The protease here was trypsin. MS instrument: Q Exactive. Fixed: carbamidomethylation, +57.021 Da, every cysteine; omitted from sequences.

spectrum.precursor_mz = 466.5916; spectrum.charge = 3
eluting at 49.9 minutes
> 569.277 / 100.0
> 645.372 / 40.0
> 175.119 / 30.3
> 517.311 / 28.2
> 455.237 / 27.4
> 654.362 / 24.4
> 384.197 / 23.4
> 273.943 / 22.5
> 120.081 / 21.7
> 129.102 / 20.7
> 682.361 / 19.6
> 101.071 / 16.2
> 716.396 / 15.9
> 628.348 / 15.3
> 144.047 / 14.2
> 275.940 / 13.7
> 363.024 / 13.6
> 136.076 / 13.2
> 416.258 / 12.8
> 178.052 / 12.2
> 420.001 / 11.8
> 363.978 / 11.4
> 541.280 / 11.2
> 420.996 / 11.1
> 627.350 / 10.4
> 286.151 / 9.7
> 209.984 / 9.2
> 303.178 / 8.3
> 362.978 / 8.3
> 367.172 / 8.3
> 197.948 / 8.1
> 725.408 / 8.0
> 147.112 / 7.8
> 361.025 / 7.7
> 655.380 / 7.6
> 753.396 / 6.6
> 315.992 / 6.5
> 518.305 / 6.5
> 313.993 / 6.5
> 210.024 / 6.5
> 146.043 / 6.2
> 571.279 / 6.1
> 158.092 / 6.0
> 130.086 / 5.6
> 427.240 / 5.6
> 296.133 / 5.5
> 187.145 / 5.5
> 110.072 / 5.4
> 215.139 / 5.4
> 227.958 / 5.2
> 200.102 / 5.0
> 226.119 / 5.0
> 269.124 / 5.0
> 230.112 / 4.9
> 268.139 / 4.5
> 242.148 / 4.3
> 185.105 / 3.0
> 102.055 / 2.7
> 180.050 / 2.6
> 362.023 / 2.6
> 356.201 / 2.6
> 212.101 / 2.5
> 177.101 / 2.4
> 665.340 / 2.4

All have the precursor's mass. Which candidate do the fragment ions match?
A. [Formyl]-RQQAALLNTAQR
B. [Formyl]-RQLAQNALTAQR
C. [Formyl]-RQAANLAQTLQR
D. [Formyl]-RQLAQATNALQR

Answer: C

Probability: 85%
Peak annotations:
ion	m/z
y1	175.12
y2	303.18
y3	416.26
y4	517.31
y5	645.37
y6	716.40
b1	185.11
b3	384.20
b4	455.24
b5	569.28
b6	682.36
b7	753.40
y1-NH3	158.09
y2-NH3	286.15
y5-H2O	627.35
y5-NH3	628.35
b2-NH3	296.13
b3-NH3	367.17
b6-NH3	665.34
a3	356.20
a4	427.24
a5	541.28
a6	654.36
a7	725.41
internal-TL-CO	187.15
internal-QA	200.10
internal-QT-H2O	212.10
internal-TL	215.14
internal-QT	230.11
internal-LQ	242.15
imm. Q	101.07